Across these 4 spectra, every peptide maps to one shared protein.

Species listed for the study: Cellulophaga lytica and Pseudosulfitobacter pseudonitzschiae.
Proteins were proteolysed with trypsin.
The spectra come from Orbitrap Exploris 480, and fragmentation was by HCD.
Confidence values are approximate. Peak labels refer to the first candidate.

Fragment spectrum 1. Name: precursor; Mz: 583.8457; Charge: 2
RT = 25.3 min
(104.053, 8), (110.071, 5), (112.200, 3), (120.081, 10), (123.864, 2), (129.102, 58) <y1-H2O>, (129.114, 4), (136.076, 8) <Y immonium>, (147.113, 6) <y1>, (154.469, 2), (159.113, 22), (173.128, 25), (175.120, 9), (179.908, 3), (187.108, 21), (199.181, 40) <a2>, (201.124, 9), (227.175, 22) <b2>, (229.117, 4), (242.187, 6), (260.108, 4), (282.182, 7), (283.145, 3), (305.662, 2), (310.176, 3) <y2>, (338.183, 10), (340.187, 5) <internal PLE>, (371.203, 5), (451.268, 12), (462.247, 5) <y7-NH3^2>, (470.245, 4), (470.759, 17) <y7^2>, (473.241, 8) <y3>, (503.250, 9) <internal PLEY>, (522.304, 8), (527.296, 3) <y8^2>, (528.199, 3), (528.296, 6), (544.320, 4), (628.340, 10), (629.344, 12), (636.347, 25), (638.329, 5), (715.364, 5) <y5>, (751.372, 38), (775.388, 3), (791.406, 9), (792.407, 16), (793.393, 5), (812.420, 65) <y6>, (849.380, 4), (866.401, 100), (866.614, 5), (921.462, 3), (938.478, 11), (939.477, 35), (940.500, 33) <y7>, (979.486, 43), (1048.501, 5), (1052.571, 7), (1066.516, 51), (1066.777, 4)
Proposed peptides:
1. LLKPLEYYK	0.99
Probable co-eluting peptide: VSIDDNALYR (2+), giving y1 = 175.120, b2 = 187.108, y2 = 338.183, y3 = 451.268, y4 = 522.304, y5 = 636.347, y6 = 751.372, y7 = 866.401, y8 = 979.486, y9 = 1066.516

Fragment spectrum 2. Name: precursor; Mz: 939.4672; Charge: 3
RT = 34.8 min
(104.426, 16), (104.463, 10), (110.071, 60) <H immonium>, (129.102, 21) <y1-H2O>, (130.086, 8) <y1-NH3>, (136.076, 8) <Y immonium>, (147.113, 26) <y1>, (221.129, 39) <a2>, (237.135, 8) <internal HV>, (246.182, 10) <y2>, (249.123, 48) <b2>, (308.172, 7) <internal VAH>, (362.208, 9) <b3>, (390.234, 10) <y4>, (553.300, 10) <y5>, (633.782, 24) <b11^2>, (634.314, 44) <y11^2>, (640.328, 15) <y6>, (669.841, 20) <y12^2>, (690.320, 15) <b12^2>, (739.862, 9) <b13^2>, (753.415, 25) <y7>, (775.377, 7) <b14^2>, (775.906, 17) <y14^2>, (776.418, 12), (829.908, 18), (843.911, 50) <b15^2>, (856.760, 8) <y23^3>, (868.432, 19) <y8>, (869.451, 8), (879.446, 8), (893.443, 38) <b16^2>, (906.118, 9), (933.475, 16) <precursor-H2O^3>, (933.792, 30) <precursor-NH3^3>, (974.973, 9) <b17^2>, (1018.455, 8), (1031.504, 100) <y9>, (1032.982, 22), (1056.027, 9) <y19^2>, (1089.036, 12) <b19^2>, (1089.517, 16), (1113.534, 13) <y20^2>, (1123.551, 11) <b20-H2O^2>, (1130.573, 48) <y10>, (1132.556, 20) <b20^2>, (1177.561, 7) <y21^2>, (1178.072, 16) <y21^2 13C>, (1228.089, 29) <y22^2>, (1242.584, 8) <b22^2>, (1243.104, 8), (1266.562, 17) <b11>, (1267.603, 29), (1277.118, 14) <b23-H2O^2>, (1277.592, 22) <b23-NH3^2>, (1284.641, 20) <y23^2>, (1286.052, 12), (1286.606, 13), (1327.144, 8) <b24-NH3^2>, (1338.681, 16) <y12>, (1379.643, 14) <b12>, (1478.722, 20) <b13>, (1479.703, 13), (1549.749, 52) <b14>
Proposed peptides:
1. TFITQDSSRDDLVAHVYDISYGSVK	0.99

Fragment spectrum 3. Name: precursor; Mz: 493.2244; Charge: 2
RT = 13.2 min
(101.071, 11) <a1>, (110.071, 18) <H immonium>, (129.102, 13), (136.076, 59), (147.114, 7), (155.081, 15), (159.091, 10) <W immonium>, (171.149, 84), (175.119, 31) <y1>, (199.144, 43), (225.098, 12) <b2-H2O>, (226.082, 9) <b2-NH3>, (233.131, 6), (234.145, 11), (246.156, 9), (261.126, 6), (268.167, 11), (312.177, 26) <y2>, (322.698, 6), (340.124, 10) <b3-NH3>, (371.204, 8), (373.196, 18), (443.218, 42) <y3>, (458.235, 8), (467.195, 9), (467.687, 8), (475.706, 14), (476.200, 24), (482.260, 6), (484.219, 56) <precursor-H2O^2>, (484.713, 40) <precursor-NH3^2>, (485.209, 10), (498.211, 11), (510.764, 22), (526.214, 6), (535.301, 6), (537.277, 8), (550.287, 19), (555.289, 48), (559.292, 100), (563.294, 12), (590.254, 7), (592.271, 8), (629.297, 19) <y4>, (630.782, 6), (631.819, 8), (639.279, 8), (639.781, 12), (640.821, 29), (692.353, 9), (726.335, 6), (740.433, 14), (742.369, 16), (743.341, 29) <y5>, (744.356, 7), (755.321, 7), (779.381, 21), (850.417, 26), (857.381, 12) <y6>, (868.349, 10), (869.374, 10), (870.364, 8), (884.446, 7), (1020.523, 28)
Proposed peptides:
1. QNNWMHR	0.99

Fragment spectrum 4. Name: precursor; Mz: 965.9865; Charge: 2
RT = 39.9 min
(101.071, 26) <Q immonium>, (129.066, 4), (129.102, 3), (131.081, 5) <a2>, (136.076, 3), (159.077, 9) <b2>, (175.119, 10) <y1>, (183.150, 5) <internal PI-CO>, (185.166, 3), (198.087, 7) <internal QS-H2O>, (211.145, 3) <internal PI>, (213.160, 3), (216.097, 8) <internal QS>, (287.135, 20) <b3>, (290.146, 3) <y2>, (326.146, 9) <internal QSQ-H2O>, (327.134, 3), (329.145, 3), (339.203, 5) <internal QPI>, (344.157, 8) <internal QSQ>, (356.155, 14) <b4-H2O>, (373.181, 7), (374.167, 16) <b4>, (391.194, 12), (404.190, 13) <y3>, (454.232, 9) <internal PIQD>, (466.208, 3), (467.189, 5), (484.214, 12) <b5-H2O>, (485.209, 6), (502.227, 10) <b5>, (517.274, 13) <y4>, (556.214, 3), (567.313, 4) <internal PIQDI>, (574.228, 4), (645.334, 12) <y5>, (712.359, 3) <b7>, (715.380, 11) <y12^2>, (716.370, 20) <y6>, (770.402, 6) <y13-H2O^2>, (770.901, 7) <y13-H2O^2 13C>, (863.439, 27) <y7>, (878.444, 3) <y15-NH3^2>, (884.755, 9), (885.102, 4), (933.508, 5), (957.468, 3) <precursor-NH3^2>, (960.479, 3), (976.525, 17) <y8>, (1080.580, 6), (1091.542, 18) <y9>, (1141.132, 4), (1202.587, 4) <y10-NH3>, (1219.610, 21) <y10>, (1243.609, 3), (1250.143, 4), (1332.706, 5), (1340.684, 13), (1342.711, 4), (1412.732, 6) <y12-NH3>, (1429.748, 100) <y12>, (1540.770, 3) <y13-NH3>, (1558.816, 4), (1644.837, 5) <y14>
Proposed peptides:
1. SAQSQPIQDIFAQINDR	0.99

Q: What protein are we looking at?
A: Amidophosphoribosyltransferase (Celly_1248, F0RGP7, Cellulophaga lytica).

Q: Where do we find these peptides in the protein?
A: LLKPLEYYK (16-24), SAQSQPIQDIFAQINDR (73-89), QNNWMHR (141-147), TFITQDSSRDDLVAHVYDISYGSVK (427-451).

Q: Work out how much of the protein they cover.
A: Of the 632 residues in the protein, the peptides cover 58, or 9%.